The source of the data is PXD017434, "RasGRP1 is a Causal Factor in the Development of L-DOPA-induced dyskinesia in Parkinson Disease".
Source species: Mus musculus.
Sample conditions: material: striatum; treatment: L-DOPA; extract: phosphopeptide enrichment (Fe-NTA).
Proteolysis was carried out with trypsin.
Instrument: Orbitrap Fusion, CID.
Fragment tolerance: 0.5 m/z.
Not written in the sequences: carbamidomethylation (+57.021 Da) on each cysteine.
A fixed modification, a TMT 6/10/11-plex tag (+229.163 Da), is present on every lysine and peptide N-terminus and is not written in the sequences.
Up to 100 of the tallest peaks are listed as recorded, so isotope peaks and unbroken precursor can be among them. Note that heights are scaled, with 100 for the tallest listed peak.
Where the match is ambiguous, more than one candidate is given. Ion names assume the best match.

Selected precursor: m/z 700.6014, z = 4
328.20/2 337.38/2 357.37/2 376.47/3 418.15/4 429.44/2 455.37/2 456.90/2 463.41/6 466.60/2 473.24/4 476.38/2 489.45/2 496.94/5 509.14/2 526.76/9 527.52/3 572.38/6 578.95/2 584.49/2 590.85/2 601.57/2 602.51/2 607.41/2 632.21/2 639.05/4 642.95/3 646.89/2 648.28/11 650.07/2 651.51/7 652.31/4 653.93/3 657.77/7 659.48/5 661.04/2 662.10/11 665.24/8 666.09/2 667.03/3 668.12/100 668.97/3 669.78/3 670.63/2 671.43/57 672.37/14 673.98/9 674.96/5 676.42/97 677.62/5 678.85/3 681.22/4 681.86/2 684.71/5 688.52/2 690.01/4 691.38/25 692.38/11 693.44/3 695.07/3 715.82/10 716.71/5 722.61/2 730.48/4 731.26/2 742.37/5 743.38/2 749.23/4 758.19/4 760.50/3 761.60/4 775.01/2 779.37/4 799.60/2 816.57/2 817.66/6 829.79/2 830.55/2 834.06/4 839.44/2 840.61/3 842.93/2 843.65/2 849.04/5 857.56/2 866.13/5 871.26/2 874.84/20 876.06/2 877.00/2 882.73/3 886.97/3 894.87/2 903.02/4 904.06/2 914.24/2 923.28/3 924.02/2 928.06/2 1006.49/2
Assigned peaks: 463.41 y2+ +SK, 691.38 y4+ +PM, 526.76 y7++ +GHS[+79.9663], 730.48 b5+, 874.84 b12++, 648.28 b14+++ +GH, 760.50 y5-H3PO4+, 671.43 b15-H3PO4+++, 676.42 p-H3PO4++++, 692.38 y4+ isotope
Sequences that fit:
#1 STPSQVTSEEKDGHS[+79.9663]PMSK, 98%
Modifications: phosphorylation on S15; Chemical formula: C106[13C]12H195N27[15N]3O43PS; Monoisotopic mass: 2798.3766 Da; Mass error: -0.0 ppm; Intensity explained: 38%; Protein match: Microtubule-associated protein 1A (Map1a, Q9QYR6); Position in protein: 2623-2641; Neutral mass: 2798.376 Da